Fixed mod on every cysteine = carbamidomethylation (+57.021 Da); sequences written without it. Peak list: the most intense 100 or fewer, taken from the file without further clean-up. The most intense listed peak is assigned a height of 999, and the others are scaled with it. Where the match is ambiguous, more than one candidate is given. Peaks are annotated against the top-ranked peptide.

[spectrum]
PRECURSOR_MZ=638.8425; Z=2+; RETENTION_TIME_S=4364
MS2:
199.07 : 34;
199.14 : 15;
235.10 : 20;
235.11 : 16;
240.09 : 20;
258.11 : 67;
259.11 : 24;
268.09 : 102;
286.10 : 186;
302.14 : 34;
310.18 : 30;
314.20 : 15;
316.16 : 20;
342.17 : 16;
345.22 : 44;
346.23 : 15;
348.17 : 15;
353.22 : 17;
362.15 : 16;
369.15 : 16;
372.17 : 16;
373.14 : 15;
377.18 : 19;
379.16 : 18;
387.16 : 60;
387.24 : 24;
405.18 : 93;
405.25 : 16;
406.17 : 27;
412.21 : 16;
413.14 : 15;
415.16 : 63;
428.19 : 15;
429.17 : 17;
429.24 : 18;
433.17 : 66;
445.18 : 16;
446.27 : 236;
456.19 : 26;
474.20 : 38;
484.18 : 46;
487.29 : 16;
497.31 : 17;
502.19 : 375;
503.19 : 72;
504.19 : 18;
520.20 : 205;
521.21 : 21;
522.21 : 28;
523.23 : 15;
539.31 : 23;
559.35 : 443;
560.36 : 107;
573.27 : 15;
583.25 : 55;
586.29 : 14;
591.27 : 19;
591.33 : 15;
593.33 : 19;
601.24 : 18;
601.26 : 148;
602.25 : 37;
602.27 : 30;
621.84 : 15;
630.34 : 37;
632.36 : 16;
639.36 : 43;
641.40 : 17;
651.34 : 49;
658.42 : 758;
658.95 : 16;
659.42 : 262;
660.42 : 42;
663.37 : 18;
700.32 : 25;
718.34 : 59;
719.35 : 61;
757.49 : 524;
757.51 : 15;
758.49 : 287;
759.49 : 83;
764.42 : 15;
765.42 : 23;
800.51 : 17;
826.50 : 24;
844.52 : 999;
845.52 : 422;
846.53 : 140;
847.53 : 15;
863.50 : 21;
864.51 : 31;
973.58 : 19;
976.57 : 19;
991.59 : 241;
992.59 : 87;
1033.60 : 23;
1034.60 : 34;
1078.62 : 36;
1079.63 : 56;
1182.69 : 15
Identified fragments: y3 +GLR = 345.22 | y4 +T = 446.27 | y5 +I = 559.35 | y6 +V = 658.42 | y7 +V = 757.49 | y8 +S = 844.52 | y9 +F = 991.59 | y10 +S = 1078.62 | b2 +[+26.0157]-DG = 199.07 | b3 +S = 286.10 | b4 +F = 433.17 | b5 +S = 520.20 | b7 +VV = 718.34 | y4-NH3 = 429.24 | y6-NH3 = 641.40 | y8-H2O = 826.50 | y9-H2O = 973.58 | y9-H2O++ = 487.29 | b3-H2O = 268.09 | b4-H2O = 415.16 | b5-H2O = 502.19 | b6-H2O = 601.26 | b7-H2O = 700.32 | a3 = 258.11 | a4 = 405.18 | precursor-NH3++ = 630.34 | VV internal = 199.14 | SF internal = 235.11 | VIT internal = 314.20 | b5-H2O isotope = 503.19 | b5 isotope = 521.21 | y5 isotope = 560.36 | y6 isotope = 659.42 | y6 2nd isotope = 660.42 | y7 isotope = 758.49 | y7 2nd isotope = 759.49 | y8 isotope = 845.52 | y8 2nd isotope = 846.53 | y8 3rd isotope = 847.53 | y9 isotope = 992.59
Best match: [+26.0157]-DGSFSVVITGLR (85%)
Calculated mass: 1275.6823 Da; Precursor mass error: -9.3 ppm; Intensity explained: 82%; Bond coverage: 8 of 11; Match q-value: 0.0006; Taxon: Homo sapiens; Measured neutral mass: 1275.670 Da; Order not fixed by the main ion series: D1-G2, G10-R12

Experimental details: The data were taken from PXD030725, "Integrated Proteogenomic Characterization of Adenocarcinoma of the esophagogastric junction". Taxon: Homo sapiens. Experimental condition: material: esophagogastric junction tissue. Digestion of the proteins employed trypsin. Acquired on autoflex.